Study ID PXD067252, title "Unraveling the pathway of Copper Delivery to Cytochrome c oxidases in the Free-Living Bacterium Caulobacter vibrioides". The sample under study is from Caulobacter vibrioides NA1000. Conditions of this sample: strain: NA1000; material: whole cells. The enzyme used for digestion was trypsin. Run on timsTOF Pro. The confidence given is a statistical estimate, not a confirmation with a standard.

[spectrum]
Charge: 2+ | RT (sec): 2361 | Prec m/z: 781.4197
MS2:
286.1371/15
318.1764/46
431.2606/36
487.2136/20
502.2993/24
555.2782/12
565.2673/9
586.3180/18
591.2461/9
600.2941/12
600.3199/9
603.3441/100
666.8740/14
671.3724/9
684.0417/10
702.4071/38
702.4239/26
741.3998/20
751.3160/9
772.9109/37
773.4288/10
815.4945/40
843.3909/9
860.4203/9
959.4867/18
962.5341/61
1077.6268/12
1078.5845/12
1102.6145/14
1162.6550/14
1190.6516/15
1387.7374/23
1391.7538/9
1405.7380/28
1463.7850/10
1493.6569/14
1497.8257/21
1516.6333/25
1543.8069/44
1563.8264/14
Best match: GVENSLM[Oxidation]LVTALNGK [0.99]
Modifications: oxidation on M7
Elemental formula: C66H116N18O23S
Theoretical neutral mass: 1560.8181 Da
Precursor error: +4.3 ppm
Share of listed intensity explained: 63%
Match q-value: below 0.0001
Peak assignments:
- 603.3441: y6
- 962.5341: y9
- 318.1764: y3
- 815.4945: y8
- 702.4071: y7
- 772.9109: p-NH3++
- 431.2606: y4
- 1405.7380: y13
- 502.2993: y5
- 1387.7374: y13-H2O
- 487.2136: b5
- 959.4867: b9
- 586.3180: y6-NH3
- 286.1371: b3
- 1162.6550: y11
- 600.2941: b6
- 860.4203: b8
- 843.3909: b8-NH3